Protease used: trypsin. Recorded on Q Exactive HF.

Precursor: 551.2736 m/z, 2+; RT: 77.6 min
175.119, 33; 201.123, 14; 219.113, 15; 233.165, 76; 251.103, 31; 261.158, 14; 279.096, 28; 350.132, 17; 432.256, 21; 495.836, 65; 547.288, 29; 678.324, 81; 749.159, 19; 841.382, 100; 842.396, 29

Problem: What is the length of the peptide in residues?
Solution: It has 8 residues.

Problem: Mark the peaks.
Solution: y1 +R = 175.119 | y3 +KE = 432.256 | y4 +D = 547.288 | y5 +M = 678.324 | y6 +Y = 841.382 | b2 +IF = 261.158 | a2 = 233.165

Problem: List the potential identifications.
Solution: IFYMDKER, probability 0.99